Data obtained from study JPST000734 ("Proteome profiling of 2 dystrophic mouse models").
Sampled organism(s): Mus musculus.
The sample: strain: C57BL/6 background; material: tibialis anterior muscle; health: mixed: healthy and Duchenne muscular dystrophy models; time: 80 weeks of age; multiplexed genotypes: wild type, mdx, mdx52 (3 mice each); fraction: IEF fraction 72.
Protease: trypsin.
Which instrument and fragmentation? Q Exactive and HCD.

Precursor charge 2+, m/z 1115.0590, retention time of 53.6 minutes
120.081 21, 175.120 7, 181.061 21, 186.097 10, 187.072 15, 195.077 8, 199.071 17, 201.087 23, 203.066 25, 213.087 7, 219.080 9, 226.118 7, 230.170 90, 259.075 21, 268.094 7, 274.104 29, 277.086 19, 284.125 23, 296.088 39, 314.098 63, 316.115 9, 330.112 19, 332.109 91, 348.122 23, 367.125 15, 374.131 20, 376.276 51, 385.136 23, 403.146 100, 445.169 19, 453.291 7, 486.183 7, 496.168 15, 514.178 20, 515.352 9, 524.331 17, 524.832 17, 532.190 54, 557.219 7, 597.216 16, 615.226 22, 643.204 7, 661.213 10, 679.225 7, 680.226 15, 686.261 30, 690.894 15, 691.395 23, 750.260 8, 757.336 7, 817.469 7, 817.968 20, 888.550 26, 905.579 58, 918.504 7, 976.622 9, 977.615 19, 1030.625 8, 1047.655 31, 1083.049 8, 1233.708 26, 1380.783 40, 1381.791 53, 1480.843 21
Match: (+42.01)-SSDAEM(+15.99)AVFGEAAPYLRK(+229.16) (firm)
Mods: acetylation on the N-terminus, oxidation on M6 and a TMT 6/10/11-plex tag on K18 | Calculated mass: 2228.0986 Da | Mass error: +2.2 ppm | Cleavages seen: 11 of 17 | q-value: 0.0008 | Neutral mass: 2228.103 Da
Labelled peaks: 120.081 = imm F | 187.072 = int DA | 199.071 = b2-H2O | 201.087 = int AE | 203.066 = int SD | 219.080 = int M(+15.99)A | 230.170 = cleaved tag | 259.075 = int EM(+15.99)-H2O | 274.104 = int SDA | 277.086 = int EM(+15.99) | 314.098 = b3-H2O | 316.115 = int DAE | 330.112 = int AEM(+15.99)-H2O | 332.109 = b3 | 348.122 = int AEM(+15.99) | 376.276 = y1 | 385.136 = b4-H2O | 403.146 = b4 | 514.178 = b5-H2O | 515.352 = y2-NH3 | 532.190 = b5 | 615.226 = b6-CH4SO | 661.213 = b6-H2O | 679.225 = b6 | 686.261 = b7-CH4SO | 690.894 = y10 2+ | 691.395 = y10 2+ M+1 | 750.260 = b7 | 888.550 = y5-NH3 | 905.579 = y5 | 976.622 = y6 | 1030.625 = y7-NH3 | 1047.655 = y7 | 1233.708 = y9 | 1380.783 = y10 | 1381.791 = y10 M+1